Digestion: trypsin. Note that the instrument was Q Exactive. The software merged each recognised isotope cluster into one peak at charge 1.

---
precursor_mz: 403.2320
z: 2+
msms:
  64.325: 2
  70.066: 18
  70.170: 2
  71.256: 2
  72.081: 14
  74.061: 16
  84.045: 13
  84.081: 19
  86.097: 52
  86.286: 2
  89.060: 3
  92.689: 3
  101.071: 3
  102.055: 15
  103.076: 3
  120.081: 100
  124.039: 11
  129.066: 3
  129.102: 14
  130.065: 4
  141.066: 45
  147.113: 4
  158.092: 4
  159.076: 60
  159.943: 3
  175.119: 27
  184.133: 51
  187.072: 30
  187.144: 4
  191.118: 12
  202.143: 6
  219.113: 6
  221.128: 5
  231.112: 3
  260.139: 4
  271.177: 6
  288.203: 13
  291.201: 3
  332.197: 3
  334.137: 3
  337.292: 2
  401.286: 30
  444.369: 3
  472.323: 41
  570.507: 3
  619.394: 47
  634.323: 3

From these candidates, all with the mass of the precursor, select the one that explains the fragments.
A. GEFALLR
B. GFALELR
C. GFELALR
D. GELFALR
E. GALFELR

It's A: GEFALLR. Number of matched b and y ions: 7 for A, 2 for B, 4 for C, 4 for D and 3 for E.

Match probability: 98%
Assigned peaks: 175.119 is y1 +R; 288.203 is y2 +L; 401.286 is y3 +L; 472.323 is y4 +A; 619.394 is y5 +F; 187.072 is b2 +GE; 334.137 is b3 +F; 158.092 is y1-17; 271.177 is y2-17; 159.076 is a2; 191.118 is internal FA-28; 219.113 is internal FA; 332.197 is internal FAL; 84.045 is imm E-18; 86.097 is imm L/I; 102.055 is imm E; 120.081 is imm F